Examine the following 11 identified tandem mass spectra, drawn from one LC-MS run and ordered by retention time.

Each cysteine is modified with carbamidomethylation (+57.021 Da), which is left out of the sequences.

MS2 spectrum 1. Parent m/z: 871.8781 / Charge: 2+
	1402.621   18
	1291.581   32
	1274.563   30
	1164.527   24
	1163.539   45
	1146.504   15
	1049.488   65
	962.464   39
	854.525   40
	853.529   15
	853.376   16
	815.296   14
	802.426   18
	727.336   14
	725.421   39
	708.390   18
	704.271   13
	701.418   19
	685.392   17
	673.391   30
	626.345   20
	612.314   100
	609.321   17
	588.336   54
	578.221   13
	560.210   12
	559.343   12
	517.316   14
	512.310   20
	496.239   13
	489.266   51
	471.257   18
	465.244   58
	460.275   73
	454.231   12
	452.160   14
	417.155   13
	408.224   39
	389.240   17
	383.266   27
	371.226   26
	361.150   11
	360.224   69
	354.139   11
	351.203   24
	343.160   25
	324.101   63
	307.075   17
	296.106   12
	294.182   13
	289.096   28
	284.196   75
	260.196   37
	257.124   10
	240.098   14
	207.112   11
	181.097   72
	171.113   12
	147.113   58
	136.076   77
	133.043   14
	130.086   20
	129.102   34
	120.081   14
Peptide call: YCQQNSCENVAEIK [99%]
Calculated monoisotopic mass: 1741.7400 Da; Protein's organism: Apis mellifera
Interpreted peaks: 129.10 y1-H2O, 130.09 y1-NH3, 133.04 C(cam) immonium, 136.08 Y immonium, 147.11 y1, 260.20 y2, 296.11 a2, 324.10 b2, 343.16 internal-ENV, 371.23 y3-H2O, 389.24 y3, 417.16 internal-CQQ, 452.16 b3, 460.28 y4, 559.34 y5, 673.39 y6, 802.43 y7, 962.46 y8, 1049.49 y9, 1146.50 y10-NH3, 1163.54 y10, 1274.56 y11-NH3, 1291.58 y11, 1402.62 y12-NH3

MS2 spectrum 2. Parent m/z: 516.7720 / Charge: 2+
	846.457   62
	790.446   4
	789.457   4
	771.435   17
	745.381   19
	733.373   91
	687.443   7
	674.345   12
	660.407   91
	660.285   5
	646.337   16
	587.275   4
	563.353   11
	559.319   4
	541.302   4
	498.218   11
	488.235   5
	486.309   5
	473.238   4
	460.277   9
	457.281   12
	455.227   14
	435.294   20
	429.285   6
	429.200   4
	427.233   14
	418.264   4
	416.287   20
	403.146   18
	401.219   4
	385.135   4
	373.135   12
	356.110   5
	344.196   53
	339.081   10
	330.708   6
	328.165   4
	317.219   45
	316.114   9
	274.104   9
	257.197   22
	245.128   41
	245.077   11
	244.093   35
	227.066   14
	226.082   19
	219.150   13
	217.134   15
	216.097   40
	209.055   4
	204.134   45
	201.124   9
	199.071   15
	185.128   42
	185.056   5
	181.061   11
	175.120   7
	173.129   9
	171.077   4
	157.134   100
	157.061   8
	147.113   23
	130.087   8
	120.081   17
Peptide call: NEEPFVIGK [99%]
Calculated monoisotopic mass: 1031.5288 Da; Protein's organism: Apis mellifera
Interpreted peaks: 120.08 F immonium, 130.09 y1-NH3, 147.11 y1, 204.13 y2, 216.10 a2, 226.08 b2-H2O, 227.07 b2-NH3, 244.09 b2, 317.22 y3, 330.71 y6^2, 344.20 internal-PFV, 356.11 b3-NH3, 373.14 b3, 416.29 y4, 457.28 internal-PFVI, 473.24 internal-EPFV, 563.35 y5, 660.41 y6, 771.44 y7-H2O, 789.46 y7
Another precursor seems to contribute: AIISADELAK, 2+, precursor 515.79. Ions: 185.13 b2, 460.28 y4, 646.34 y6, 733.37 y7, 846.46 y8

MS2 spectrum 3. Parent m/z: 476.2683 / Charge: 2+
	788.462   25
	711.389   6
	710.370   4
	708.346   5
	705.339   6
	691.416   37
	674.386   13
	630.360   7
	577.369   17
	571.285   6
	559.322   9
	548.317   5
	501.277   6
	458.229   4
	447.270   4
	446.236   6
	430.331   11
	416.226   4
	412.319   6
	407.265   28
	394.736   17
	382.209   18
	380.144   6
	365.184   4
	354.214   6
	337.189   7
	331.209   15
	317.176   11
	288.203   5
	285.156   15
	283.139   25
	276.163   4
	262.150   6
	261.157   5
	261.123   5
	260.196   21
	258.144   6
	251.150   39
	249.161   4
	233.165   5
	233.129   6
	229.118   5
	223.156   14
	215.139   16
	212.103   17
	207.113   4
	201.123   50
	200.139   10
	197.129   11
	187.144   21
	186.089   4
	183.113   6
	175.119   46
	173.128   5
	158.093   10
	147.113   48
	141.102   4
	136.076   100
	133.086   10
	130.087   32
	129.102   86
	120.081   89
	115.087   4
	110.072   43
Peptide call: YPNAVFLK [99%]
Calculated monoisotopic mass: 950.5226 Da; Protein's organism: Apis mellifera
Interpreted peaks: 120.08 F immonium, 129.10 y1-H2O, 130.09 y1-NH3, 136.08 Y immonium, 147.11 y1, 158.09 internal-NA-CO, 186.09 internal-NA, 212.10 internal-PN, 233.13 a2, 233.17 internal-FL-CO, 260.20 y2, 261.12 b2, 261.16 internal-FL, 283.14 internal-PNA, 285.16 internal-NAV, 382.21 internal-PNAV, 394.74 y7^2, 407.27 y3, 577.37 y5, 674.39 y6-NH3, 691.42 y6, 788.46 y7

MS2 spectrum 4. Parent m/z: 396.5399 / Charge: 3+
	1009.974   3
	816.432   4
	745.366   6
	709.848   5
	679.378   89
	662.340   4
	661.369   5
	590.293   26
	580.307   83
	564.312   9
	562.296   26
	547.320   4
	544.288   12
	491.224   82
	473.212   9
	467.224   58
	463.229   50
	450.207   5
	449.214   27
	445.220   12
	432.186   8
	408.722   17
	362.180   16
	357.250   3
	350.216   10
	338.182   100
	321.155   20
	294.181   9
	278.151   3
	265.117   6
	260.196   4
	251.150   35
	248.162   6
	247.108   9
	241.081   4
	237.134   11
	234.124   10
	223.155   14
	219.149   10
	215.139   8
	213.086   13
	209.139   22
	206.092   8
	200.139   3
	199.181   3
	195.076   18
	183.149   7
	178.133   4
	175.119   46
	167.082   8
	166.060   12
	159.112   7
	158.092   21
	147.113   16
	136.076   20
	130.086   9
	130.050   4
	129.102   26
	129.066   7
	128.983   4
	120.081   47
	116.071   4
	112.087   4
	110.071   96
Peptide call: EELHVLEYR [99%]
Calculated monoisotopic mass: 1186.5982 Da; Protein's organism: Apis mellifera
Interpreted peaks: 110.07 H immonium, 112.09 R-NH3 immonium, 136.08 Y immonium, 158.09 y1-NH3, 175.12 y1, 209.14 internal-HV-CO, 223.16 internal-LH-CO, 237.13 internal-HV, 241.08 b2-H2O, 251.15 internal-LH, 321.16 y2-NH3, 338.18 y2, 350.22 internal-LHV, 408.72 y6^2, 449.21 y3-H2O, 467.22 y3, 491.22 b4-H2O, 562.30 y4-H2O, 580.31 y4, 590.29 b5-H2O, 661.37 y5-H2O, 679.38 y5, 816.43 y6

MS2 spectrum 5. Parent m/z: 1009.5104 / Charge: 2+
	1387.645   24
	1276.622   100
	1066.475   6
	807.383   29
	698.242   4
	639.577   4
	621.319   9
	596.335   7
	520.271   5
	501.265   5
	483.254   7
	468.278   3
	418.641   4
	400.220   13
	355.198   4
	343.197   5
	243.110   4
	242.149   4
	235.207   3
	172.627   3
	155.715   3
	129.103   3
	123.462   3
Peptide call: TGIQTLQPICVGETGTSQK [90%]
Calculated monoisotopic mass: 2017.0150 Da; Protein's organism: Apis mellifera
Interpreted peaks: 129.10 y1-H2O, 242.15 internal-IQ, 343.20 internal-IQT, 400.22 b4, 483.25 b5-H2O, 501.27 b5, 520.27 y5, 596.34 b6-H2O, 621.32 y6, 807.38 y8, 1066.48 y10, 1276.62 y12, 1387.65 y13-NH3

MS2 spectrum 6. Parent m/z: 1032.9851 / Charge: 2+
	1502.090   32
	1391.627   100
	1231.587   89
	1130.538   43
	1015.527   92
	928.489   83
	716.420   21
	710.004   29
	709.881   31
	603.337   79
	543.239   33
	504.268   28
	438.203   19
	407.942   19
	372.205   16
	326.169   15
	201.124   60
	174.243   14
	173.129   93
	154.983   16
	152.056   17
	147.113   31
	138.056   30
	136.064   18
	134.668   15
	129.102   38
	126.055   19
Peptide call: TVGSSELCTDSPDIVEEVK [99%]
Calculated monoisotopic mass: 2063.9569 Da; Protein's organism: Apis mellifera
Interpreted peaks: 129.10 y1-H2O, 147.11 y1, 173.13 a2, 201.12 b2, 326.17 internal-PDI, 504.27 y4, 543.24 b6-H2O, 603.34 y5, 716.42 y6, 928.49 y8, 1015.53 y9, 1130.54 y10, 1231.59 y11, 1391.63 y12

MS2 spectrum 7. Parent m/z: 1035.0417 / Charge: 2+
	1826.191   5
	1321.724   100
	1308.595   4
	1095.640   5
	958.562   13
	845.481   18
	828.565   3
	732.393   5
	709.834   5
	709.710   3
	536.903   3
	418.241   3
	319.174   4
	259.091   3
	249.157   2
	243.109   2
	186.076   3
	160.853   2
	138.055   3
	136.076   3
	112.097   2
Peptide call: IYQNTQPEHIITNVVSGR [90%]
Calculated monoisotopic mass: 2068.0702 Da; Protein's organism: Apis mellifera
Interpreted peaks: 136.08 Y immonium, 243.11 internal-QN, 249.16 a2, 319.17 y3, 418.24 y4, 732.39 y7, 845.48 y8, 958.56 y9, 1095.64 y10, 1321.72 y12

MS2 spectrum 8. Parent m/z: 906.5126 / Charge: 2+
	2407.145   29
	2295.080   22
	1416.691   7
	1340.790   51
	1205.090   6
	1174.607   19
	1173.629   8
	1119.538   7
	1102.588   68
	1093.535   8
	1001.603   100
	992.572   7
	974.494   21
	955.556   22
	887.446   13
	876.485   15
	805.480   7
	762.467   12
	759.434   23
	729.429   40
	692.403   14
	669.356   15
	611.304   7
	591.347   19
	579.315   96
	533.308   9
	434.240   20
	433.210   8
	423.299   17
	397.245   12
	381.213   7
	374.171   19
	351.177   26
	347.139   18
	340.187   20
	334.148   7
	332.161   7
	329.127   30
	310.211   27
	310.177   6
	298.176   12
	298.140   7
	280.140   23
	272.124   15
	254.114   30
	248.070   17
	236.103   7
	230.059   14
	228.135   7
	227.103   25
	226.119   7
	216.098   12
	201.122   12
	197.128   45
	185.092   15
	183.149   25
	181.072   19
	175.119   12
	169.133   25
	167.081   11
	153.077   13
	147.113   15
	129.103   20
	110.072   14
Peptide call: ISPSSPELPVLIPTAYK [99%]
Calculated monoisotopic mass: 1811.0081 Da; Protein's organism: Apis mellifera
Interpreted peaks: 129.10 y1-H2O, 147.11 y1, 201.12 b2, 254.11 internal-SPS-H2O, 272.12 internal-SPS, 298.18 b3, 310.18 y2, 310.21 internal-LPV, 340.19 internal-PEL, 381.21 y3, 423.30 internal-LPVL, 433.21 internal-PTAY, 579.32 y5, 611.30 internal-PSSPEL, 692.40 y6, 805.48 y7, 1001.60 y9, 1340.79 y12
Another precursor seems to contribute: CSVQYAPEFPVVWTK, 2+, precursor 905.94. Ions: 248.07 b2, 347.14 b3, 434.24 y3, 533.31 y4, 729.43 y6, 1102.59 y9, 1173.63 y10

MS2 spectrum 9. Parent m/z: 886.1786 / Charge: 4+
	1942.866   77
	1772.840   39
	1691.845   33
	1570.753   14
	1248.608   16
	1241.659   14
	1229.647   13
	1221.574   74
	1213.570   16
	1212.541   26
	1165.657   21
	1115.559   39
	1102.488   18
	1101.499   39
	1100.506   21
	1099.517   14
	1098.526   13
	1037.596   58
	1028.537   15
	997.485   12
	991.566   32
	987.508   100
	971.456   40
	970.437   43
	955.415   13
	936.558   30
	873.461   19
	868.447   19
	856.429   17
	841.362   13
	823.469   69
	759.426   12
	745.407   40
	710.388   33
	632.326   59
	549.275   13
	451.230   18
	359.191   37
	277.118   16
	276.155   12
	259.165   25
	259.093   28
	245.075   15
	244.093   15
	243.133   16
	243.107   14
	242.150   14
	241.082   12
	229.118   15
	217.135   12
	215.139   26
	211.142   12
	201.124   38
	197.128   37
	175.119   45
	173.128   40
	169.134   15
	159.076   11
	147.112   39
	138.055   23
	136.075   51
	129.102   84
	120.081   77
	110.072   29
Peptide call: EIDKDEEELNNQKNENIEEIQNQINELEK [90%]
Calculated monoisotopic mass: 3540.6704 Da; Protein's organism: Apis mellifera
Interpreted peaks: 129.10 y1-H2O, 147.11 y1, 215.14 a2, 243.13 b2, 276.16 y2, 549.28 y9-H2O^2, 632.33 y5, 745.41 y6, 841.36 b7-H2O, 856.43 y7-NH3, 873.46 y7, 987.51 y8, 1098.53 y9-NH3, 1100.51 y27^3, 1101.50 b9, 1115.56 y9, 1942.87 b16

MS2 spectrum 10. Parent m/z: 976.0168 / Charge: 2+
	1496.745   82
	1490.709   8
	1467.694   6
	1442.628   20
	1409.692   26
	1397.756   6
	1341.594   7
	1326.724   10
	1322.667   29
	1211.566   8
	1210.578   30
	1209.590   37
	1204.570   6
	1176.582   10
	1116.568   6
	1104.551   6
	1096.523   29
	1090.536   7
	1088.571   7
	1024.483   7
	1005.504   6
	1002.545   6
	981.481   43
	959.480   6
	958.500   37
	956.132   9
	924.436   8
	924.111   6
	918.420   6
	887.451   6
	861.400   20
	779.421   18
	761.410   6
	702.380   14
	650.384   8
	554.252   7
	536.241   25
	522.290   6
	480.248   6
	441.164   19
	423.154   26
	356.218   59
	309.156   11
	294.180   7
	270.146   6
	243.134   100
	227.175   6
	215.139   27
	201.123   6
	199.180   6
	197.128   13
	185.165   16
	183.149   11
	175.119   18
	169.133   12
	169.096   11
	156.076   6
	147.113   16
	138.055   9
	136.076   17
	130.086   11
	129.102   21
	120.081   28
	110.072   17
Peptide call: LELVSSLLDSDEKDLFK [99%]
Calculated monoisotopic mass: 1950.0197 Da; Protein's organism: Apis mellifera
Interpreted peaks: 120.08 F immonium, 129.10 y1-H2O, 130.09 y1-NH3, 147.11 y1, 199.18 internal-LL-CO, 201.12 internal-SL, 215.14 a2, 227.18 internal-LL, 243.13 b2, 294.18 y2, 356.22 b3, 522.29 y4, 650.38 y5, 761.41 y6-H2O, 779.42 y6, 981.48 y8, 1096.52 y9, 1209.59 y10, 1322.67 y11, 1409.69 y12, 1496.75 y13

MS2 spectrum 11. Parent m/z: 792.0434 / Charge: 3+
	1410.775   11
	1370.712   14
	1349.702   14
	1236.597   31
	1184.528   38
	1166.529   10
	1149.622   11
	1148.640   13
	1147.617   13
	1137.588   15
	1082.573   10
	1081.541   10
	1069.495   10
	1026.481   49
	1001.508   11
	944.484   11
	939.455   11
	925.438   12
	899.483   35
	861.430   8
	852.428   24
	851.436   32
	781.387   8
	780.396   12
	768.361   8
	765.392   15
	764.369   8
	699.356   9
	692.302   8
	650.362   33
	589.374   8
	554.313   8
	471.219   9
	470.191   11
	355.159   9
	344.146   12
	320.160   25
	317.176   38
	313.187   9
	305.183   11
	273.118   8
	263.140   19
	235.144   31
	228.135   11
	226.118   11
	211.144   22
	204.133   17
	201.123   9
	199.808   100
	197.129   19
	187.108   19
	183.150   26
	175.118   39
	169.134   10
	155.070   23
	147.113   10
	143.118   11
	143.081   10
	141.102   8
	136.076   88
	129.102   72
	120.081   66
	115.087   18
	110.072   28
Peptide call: ICDFGVSGQLIDSMANSFVGTR [90%]
Calculated monoisotopic mass: 2373.1093 Da; Protein's organism: Apis mellifera
Interpreted peaks: 120.08 F immonium, 175.12 y1, 692.30 b6, 780.40 y7, 851.44 y8, 1069.50 y10, 1166.53 y11-H2O, 1184.53 y11

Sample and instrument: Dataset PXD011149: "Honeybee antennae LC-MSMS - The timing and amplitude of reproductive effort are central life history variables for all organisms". Sample from Apis mellifera. Proteins were subjected to digestion with trypsin. Measurements were performed with Q Exactive as the instrument.